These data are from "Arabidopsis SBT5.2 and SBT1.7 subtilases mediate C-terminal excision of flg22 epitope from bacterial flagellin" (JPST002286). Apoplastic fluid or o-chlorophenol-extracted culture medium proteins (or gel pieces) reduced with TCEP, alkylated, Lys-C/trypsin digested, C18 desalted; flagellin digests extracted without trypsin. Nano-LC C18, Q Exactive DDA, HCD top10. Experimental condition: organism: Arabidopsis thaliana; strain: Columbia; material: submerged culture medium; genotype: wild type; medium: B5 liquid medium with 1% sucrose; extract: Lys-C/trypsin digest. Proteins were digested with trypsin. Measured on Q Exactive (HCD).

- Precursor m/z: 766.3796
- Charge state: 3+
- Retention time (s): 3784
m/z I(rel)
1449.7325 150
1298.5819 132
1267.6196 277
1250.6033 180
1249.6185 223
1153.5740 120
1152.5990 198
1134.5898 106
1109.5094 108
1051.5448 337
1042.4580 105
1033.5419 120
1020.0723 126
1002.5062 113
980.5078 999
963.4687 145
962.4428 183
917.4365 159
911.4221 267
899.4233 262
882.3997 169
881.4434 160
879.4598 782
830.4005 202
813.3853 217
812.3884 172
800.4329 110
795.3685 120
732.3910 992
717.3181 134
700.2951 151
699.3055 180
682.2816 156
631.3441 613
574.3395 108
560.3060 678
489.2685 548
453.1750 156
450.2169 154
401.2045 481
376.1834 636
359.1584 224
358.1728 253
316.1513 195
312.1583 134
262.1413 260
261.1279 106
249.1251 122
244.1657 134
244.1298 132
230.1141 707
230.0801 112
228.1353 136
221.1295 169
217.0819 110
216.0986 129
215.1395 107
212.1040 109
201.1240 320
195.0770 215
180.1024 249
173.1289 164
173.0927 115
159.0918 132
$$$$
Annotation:
ion	m/z
y2+ +DK	262.1413
y3+ +N	376.1834
y4+ +L	489.2685
y5+ +A	560.3060
y6+ +A	631.3441
y7+ +T	732.3910
y8+ +F	879.4598
y9+ +T	980.5078
y10+ +A	1051.5448
y11+ +T	1152.5990
y12+ +D	1267.6196
b2+ +TQ	230.1141
b3+ +Q	358.1728
b7+	717.3181
b8+ +L	830.4005
b9+ +S	917.4365
y2-H2O+	244.1298
y3-NH3+	359.1584
y10-H2O+	1033.5419
y11-H2O+	1134.5898
y12-H2O+	1249.6185
y12-NH3+	1250.6033
y14-H2O+	1449.7325
b2-H2O+	212.1040
b7-H2O+	699.3055
b7-NH3+	700.2951
b8-H2O+	812.3884
b9-H2O+	899.4233
int(TA)	173.0927
int(LS-CO)	173.1289
int(LS)	201.1240
int(TL)	215.1395
int(QS)	216.0986
int(DT)	217.0819
int(TF-CO)	221.1295
int(LN)	228.1353
int(ND)	230.0801
int(TF)	249.1251
int(SLD)	316.1513
int(LDTA)	401.2045
Peptide call: TQQSNGTLSLDTATFTAALNDK (0.99)
Formula: C96H157N27O38; Calculated monoisotopic mass: 2296.1183 Da; Share of listed intensity explained: 77%; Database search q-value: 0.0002; Measured neutral mass: 2296.117 Da